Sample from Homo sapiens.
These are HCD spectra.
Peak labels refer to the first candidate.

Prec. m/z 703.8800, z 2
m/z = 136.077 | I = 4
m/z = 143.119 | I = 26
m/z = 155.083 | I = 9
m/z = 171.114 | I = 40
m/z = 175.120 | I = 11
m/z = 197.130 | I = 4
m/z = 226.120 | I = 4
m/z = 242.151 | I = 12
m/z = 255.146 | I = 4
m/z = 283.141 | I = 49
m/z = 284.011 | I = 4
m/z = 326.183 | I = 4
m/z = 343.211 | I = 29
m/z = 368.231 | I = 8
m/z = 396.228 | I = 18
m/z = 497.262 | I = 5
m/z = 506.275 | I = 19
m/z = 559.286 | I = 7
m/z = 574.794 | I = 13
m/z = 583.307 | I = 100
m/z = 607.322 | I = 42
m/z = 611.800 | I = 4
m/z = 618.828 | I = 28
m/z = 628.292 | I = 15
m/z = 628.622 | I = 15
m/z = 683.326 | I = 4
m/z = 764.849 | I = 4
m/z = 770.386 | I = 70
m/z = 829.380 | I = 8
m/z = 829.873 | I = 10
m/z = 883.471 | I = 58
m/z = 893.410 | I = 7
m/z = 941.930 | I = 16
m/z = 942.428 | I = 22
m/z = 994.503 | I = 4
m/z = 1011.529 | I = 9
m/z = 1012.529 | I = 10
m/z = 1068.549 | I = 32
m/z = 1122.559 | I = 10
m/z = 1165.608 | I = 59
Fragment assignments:
175.120,y1 +R
343.211,y3 +PA
506.275,y4 +Y
607.322,y5 +T
770.386,y6 +Y
883.471,y7 +L
1011.529,y8 +Q
1068.549,y9 +G
1165.608,y10 +P
583.307,y10^2
618.828,y11^2 +A
171.114,b2 +GL
242.151,b3 +A
396.228,b5 +PG
326.183,y3-NH3
994.503,y8-NH3
497.262,y8-H2O^2
574.794,y10-NH3^2
143.119,a2
368.231,a5
155.083,internal-PG
226.120,internal-APG
283.141,internal-PGQ
559.286,internal-PGQLY
136.077,Imm-Y
1012.529,y8 isotope
Likeliest peptide: GLAPGQLYTYPAR
Confidence: 0.75
Next best: GLAPGQIYTYPAR 0.25
The sequence fits with Ile and with Leu.
Observed mass: 1405.745 Da